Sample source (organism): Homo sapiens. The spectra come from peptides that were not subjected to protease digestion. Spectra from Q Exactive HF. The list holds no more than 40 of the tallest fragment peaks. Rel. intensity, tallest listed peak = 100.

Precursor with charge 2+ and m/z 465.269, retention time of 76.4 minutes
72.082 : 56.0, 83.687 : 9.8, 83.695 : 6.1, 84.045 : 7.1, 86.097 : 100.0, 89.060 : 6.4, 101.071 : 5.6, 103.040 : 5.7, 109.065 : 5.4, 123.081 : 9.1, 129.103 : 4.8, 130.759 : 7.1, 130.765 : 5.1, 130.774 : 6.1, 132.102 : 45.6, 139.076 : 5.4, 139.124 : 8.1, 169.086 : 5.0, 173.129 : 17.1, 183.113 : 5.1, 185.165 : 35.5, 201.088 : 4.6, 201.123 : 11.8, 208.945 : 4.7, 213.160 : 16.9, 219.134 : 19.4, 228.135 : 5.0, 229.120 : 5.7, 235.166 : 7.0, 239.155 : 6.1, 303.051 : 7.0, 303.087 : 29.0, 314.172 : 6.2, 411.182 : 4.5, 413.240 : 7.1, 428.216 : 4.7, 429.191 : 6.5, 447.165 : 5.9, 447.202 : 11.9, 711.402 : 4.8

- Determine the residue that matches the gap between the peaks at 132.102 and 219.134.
  The gap comes to 87.032. The residue that fits is serine (S), residue mass 87.032.

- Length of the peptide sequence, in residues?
  It contains 9 residues.

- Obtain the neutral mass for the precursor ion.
  Neutral mass = 2 × (m/z − 1.00728) = 928.523 Da.

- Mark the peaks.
  132.10 y_1, 219.13 y_2, 213.16 b_2, 413.24 b_4, 711.40 b_7, 201.12 y_2-H2O, 185.17 a_2, 201.09 AE internal, 228.14 LN internal, 314.17 LAE internal, 428.22 AELN internal, 72.08 V immonium, 84.05 E-H2O immonium, 86.10 L/I immonium

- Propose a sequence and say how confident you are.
  VLAELNASL, 0.95

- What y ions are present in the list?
  y1 and y2.

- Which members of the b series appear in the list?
  b2, b4 and b7.

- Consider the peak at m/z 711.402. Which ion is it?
  The peak at m/z 711.402 is assigned to b_7, which represents the first 7 residues (VLAELNA), charge 1+.

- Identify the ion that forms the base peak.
  Ion L/I immonium is the peak at m/z 86.097: the immonium ion of leucine or isoleucine.